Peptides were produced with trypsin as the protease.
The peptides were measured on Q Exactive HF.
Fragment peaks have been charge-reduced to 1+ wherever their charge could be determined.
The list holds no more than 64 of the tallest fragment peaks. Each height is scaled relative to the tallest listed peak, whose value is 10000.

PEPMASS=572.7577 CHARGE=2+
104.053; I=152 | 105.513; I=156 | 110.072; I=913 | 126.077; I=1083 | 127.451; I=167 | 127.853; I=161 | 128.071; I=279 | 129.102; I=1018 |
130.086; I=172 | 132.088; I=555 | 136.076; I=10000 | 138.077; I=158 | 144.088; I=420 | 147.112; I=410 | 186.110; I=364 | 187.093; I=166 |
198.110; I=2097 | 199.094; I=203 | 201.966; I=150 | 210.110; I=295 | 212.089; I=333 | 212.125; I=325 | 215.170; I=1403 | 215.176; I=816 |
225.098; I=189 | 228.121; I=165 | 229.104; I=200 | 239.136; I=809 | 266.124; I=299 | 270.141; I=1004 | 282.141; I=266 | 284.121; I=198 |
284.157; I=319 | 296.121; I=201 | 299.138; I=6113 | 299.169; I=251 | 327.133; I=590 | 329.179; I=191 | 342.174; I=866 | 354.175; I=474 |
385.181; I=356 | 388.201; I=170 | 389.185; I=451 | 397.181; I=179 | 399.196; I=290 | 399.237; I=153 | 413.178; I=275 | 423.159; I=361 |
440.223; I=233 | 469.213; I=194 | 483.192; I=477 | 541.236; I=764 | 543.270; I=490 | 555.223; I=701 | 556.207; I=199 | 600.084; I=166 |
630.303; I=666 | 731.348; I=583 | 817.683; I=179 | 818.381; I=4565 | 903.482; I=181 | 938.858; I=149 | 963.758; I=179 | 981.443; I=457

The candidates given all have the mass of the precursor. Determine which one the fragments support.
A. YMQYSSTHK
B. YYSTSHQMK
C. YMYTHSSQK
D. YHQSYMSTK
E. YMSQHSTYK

Candidate B. Matched b and y ions: 2 for A, 7 for B, 2 for C, 2 for D and 2 for E.

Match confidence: 0.99
Matched peaks: 104.05 (immonium M), 110.07 (immonium H), 129.10 (y1-H2O), 130.09 (y1-NH3), 136.08 (immonium Y), 147.11 (y1), 225.10 (int SH), 266.12 (int HQ), 299.14 (a2), 327.13 (b2), 388.20 (y3-H2O), 389.19 (y3-NH3), 413.18 (int STSH), 543.27 (y4), 630.30 (y5), 731.35 (y6), 818.38 (y7), 981.44 (y8)